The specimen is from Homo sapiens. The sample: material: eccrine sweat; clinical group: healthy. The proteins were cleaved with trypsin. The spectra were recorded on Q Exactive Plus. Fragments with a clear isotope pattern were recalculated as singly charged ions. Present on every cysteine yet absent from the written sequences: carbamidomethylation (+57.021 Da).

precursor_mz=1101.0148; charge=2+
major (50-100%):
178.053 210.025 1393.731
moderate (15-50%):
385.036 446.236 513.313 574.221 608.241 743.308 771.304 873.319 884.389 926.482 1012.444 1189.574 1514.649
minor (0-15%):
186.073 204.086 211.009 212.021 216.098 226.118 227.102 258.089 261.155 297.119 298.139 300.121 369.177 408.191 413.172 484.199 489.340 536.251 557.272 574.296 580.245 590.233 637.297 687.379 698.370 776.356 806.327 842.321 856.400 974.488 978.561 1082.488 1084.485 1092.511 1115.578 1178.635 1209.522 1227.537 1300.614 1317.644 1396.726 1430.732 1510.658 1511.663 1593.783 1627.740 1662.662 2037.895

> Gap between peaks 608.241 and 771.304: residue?
The difference is 163.063, which corresponds to tyrosine (Y), residue mass 163.063.

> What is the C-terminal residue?
That is lysine (K).

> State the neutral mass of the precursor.
Taking the proton mass 1.00728 off the m/z and then multiplying by 2 gives 2200.015 Da.

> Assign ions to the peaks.
261.155 y2
297.119 b3
446.236 y4
557.272 y5-17
574.296 y5
580.245 a6
590.233 b6-18
608.241 b6
687.379 y6
743.308 a7
771.304 b7
884.389 b8
974.488 y9
1012.444 b9
1092.511 precursor-17^2
1189.574 y11
1209.522 b11-18
1227.537 b11
1300.614 y12-17
1317.644 y12
1430.732 y13
1514.649 b14
1593.783 y14
1627.740 b15
2037.895 b19-17

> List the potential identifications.
- (-17.03)-QGQSSHYIQSQTGEIQGQNK, 99%